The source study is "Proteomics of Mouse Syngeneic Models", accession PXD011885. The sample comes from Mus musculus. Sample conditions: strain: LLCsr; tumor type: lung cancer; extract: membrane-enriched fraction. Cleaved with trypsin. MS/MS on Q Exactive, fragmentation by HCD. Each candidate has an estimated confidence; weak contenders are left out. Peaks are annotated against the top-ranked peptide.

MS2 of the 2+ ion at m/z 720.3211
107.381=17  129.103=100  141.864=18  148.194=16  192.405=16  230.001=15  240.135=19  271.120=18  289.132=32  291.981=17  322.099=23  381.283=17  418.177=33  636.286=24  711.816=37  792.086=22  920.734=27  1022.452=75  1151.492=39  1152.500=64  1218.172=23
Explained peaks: {"636.286": "y6", "1022.452": "y10", "1151.492": "y11", "289.132": "b2", "418.177": "b3", "129.103": "y1-H2O", "271.120": "b2-H2O", "711.816": "prec-NH3^2"}
Proposed sequence: C[Carbamidomethyl]KESGELSEGSEK
Estimated confidence: 90%
Calculated monoisotopic mass: 1438.6246 Da; Precursor mass error: +2.1 ppm; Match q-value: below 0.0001; Taxon: Mus musculus; Residues the ladder does not order: C1-K2, S4-L7, S8-K13